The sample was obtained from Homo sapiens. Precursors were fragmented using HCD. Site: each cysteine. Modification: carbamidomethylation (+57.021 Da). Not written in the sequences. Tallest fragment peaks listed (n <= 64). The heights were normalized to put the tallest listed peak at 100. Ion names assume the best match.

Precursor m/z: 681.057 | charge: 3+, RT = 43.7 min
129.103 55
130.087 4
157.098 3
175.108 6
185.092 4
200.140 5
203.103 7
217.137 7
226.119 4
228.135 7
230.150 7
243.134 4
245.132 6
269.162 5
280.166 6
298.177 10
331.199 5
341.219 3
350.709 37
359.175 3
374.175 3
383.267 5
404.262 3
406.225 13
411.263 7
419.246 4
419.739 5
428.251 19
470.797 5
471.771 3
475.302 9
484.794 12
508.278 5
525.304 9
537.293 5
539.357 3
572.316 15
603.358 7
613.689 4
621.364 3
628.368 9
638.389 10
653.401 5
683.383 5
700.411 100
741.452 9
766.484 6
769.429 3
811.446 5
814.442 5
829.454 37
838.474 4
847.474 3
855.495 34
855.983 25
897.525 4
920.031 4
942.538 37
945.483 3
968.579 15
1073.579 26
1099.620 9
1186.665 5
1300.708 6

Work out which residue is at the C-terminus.
That is lysine (K).

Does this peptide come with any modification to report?
The answer is no.

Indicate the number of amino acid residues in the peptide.
18 residues.

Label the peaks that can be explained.
- y3, 404.262
- y4, 475.302
- y5, 603.358
- y6, 700.411
- y6++, 350.709
- y7, 829.454
- y8, 942.538
- y8++, 471.771
- y9, 1073.579
- y9++, 537.293
- y10, 1186.665
- y11, 1300.708
- y15++, 855.983
- y16++, 920.031
- y16+++, 613.689
- b2, 203.103
- b3, 331.199
- b4, 428.251
- b6, 628.368
- b7, 741.452
- b8, 855.495
- b9, 968.579
- b9++, 484.794
- b10, 1099.620
- y1-H2O, 129.103
- y1-NH3, 130.087
- y6-NH3, 683.383
- y7-H2O, 811.446
- y7-H2O++, 406.225
- y15-NH3++, 847.474
- b2-H2O, 185.092
- b3-H2O++, 157.098
- b8-NH3, 838.474
- b8-H2O++, 419.246
- b8-NH3++, 419.739
- a2, 175.108
- internal IN-CO, 200.140
- internal IM-CO, 217.137
- internal PQ, 226.119
- internal IN, 228.135
- internal TK, 230.150
- internal IE, 243.134
- internal IM, 245.132
- internal PSL-H2O, 280.166
- internal PSL, 298.177
- internal LIN, 341.219
- internal NIM, 359.175
- internal MIE, 374.175
- internal PSLI, 411.263
- internal PSLIN, 525.304
- internal PSLINI, 638.389

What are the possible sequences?
TTKPSLINIMIEPQATRK
Chance of being right: 99%